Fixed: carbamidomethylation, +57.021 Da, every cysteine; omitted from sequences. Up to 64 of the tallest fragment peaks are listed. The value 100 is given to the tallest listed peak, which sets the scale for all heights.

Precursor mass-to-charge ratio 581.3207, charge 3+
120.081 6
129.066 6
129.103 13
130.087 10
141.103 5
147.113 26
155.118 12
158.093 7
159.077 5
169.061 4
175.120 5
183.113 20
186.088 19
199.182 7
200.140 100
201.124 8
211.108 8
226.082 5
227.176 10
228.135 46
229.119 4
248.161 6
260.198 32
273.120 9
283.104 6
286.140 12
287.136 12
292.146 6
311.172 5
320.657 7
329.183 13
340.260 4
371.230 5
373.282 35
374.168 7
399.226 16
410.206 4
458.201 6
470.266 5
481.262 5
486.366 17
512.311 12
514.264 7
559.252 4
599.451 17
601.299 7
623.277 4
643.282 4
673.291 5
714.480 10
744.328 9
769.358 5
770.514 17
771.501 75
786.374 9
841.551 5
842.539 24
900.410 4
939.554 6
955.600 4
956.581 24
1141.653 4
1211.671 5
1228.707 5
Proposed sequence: NLTGQSGQNAGN[Deamidated]LIILK
Match confidence: 99%
Formula: C74H128N22O26
Error: +1.9 ppm
Protein: Protocadherin alpha-C2 (PCDHAC2, Q9Y5I4)
Organism: Homo sapiens
Order not fixed by the main ion series: N1-L2, G4-Q5, G7-Q8
Identified fragments:
int AG	129.07
y1-18	129.10
y1-17	130.09
y1	147.11
int GQ-28	158.09
int TG	159.08
int GQ	186.09
int LI-28	199.18
a2	200.14
int N[Deamidated]L-28	201.12
b2-17	211.11
int LI	227.18
b2	228.14
int N[Deamidated]L	229.12
y2	260.20
int GQS	273.12
int GN[Deamidated]L	286.14
int TGQ	287.14
b3-18	311.17
b3	329.18
int LII	340.26
y3	373.28
int TGQS	374.17
int GN[Deamidated]LI	399.23
y4	486.37
b5	514.26
y5	599.45
b6	601.30
y6	714.48
y7	771.50
b8	786.37
y8	842.54
y9-17	939.55
y9	956.58
y11	1141.65
y12-17	1211.67

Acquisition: Species of origin: Homo sapiens. Proteins were digested with trypsin. MS2 fragmentation method: HCD.